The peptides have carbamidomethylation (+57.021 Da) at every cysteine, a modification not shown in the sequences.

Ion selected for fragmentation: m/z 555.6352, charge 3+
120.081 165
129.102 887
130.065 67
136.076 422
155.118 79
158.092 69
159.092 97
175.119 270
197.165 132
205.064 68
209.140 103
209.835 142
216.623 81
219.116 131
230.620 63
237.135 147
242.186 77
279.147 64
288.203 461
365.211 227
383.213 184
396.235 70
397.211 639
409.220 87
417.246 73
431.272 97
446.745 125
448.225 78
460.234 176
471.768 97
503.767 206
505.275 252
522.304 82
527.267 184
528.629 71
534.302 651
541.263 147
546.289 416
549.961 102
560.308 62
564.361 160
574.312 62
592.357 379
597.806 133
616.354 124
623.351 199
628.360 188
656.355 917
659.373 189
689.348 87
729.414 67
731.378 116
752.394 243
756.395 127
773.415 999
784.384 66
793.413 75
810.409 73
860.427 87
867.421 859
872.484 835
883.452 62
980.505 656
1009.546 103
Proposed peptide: RM[Oxidation]GVPVHVNIEEIR, 0.99
Chemical formula: C71H121N23O21S; Explained intensity: 56%; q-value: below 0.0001; Observed mass: 1663.884 Da
Matched peaks:
y1	175.12
y2	288.20
y3	417.25
y4	546.29
y5	659.37
y6	773.42
y7	872.48
y8	1009.55
y8^2	505.28
b4	460.23
b4^2	230.62
b5^2	279.15
b6	656.36
b7	793.41
b7^2	397.21
b8^2	446.75
b9^2	503.77
b10^2	560.31
b12^2	689.35
y1-NH3	158.09
y6-NH3	756.40
b4-CH4SO	396.24
b6-CH4SO	592.36
b7-CH4SO	729.41
a6	628.36
prec-CH4SO^3	534.30
prec-NH3^3	549.96
int. M[Oxidation]G	205.06
int. VH-CO	209.14
int. VH	237.14
Probably mixed in: KLDETISFR [z=2] - b2 242.19, y3 409.22, y4 522.30, y5 623.35, y6 752.39, y7 867.42, y8 980.51

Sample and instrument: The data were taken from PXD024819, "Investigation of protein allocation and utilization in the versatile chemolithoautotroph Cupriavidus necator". This one is from Cupriavidus necator H16. The study asks how the chemolithoautotroph Cupriavidus necator H16 allocates its proteome across growth conditions. Cells were grown in chemostats limited by fructose, formate, succinate or ammonium, with the dilution (growth) rate raised stepwise from 0.05 to 0.25 per hour. Steady-state proteomes were quantified label-free and used to constrain a resource balance analysis model. Conditions of this sample: strain: H16 (DSM 428); genome: GCA_000009285.2; material: whole cells; setting: chemostat steady state; medium: minimal medium, ammonium limitation (fructose carbon source); dilution rate: 0.25 per hour. Digestion: trypsin. Which instrument and fragmentation? Q Exactive HF and HCD.